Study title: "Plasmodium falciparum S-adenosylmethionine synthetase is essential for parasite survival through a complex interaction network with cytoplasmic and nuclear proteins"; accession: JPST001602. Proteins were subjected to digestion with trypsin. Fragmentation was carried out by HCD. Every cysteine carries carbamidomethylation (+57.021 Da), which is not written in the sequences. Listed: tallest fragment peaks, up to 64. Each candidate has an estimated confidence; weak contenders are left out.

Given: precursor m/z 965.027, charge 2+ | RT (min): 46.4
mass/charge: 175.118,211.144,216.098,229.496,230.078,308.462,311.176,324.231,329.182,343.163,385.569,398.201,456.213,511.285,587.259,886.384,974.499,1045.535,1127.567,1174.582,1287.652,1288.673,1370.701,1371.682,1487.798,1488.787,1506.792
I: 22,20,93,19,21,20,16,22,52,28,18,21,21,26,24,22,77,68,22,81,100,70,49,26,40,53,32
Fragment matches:
- y1 +R, 175.118
- y8, 974.499
- y9 +A, 1045.535
- y10 +E, 1174.582
- y11 +I, 1287.652
- y13 +SI, 1487.798
- b2 +TN, 216.098
- b3 +I, 329.182
- b3-H2O, 311.176
- b5-H2O, 511.285
Best match: TNILSIIEAPTVIEEMR
ID confidence: 99%
Could also be: none close
PTMs: none; Formula: C84H145N21O28S; Intensity explained: 54%; Precursor neutral mass: 1928.039 Da; Order not shown by the fragments: T1-N2, S5-I6, P10-M16